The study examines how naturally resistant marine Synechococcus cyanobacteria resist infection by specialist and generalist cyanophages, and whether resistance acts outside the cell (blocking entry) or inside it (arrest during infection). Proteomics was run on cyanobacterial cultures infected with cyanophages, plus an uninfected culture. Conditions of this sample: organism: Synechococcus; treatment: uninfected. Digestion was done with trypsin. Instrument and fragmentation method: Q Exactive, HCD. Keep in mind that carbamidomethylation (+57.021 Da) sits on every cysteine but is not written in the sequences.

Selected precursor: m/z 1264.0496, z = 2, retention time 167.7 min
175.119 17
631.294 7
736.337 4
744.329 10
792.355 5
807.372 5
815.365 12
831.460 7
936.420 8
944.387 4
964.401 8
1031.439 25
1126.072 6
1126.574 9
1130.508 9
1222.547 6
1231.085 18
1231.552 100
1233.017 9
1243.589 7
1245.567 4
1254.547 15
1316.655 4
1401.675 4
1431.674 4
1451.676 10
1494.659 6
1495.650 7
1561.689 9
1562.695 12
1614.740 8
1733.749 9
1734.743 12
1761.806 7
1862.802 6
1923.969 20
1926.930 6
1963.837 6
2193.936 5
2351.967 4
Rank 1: YNSSEGGAFYSVDTIEASW(+15.99)NTGR (confidence 35%)
Neutral mass: 2526.085 Da
Interpreted peaks: y1 (175.119), y13 (1451.676), y8 (936.420), y14 (1614.740), y5-H2O (631.294), y15 (1761.806), y7 (807.372), y6 (736.337)